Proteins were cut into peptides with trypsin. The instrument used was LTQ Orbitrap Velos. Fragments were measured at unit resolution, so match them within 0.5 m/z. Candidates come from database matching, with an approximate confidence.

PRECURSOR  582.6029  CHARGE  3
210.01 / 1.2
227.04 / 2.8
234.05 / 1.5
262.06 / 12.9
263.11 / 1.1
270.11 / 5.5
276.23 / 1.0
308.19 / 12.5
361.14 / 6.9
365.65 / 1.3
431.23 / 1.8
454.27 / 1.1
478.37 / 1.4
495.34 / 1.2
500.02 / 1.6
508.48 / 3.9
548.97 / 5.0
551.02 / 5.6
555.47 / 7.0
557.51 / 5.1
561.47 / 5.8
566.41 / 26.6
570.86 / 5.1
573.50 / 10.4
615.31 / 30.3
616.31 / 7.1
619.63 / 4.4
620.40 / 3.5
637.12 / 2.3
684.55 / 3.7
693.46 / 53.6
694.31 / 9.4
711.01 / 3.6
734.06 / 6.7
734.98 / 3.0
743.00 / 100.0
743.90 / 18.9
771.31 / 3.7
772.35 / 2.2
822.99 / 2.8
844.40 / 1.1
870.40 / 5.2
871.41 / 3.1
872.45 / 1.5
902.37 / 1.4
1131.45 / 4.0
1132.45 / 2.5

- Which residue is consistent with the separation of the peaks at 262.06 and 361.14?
  With a residue mass of 99.07, valine (V) matches the gap of 99.08.

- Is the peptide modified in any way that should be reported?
  Yes, this peptide carries carbamidomethylation on C2, a heavy SILAC label on K6, oxidation on M13 and a heavy SILAC label on R14.

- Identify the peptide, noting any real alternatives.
  #1 TC[+57.0215]VFEK[+8.0142]ENDPSVM[+15.9949]R[+10.0083], 99%

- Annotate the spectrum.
    262.06 b2
  308.19 y5(2+)
  361.14 b3
  431.23 y3
  555.47 y9(2+)
  566.41 b9(2+)
  615.31 y5
  616.31 y5 isotope
  637.12 b5
  693.46 y11(2+)
  743.00 y12(2+)
  822.99 y13(2+)
  844.40 y7
  902.37 b7
  1131.45 b9
  1132.45 b9 isotope

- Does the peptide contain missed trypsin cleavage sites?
  It has none.